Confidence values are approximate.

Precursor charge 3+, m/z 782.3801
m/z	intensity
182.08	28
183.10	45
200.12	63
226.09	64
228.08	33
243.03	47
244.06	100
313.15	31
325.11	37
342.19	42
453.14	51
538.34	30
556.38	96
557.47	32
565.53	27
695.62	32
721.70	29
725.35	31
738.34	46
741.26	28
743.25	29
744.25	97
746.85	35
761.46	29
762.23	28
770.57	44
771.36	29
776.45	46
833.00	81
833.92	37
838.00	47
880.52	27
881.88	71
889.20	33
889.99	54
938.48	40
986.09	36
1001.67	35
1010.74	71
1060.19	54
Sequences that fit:
* QVNQISGAHNTSDKQT[Phospho]PSKPK | leaning, 70%
* QVNQISGAHNTS[Phospho]DKQTPSKPK | doubtful, 15%
* QVNQISGAHNTSDKQTPS[Phospho]KPK | doubtful, 5%
Organism: Homo sapiens
Ion assignments under the best match: 244.06 y(2); 556.38 y(5); 881.88 y(16)^2+; 228.08 b(2); 342.19 b(3); 741.26 b(14)^2+; 226.09 y(2)-H2O; 538.34 y(5)-H2O; 200.12 a(2); 938.48 y(17)^2+ or b(18)-H3PO4^2+; 1010.74 y(19)-H3PO4^2+ or y(9)-H3PO4; 776.45 precursor-H2O^3+; 557.47 y(5) 13C

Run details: Organism: Homo sapiens. Note that the instrument was Orbitrap Fusion. Fragment masses are of low resolution, good to about 0.5 m/z.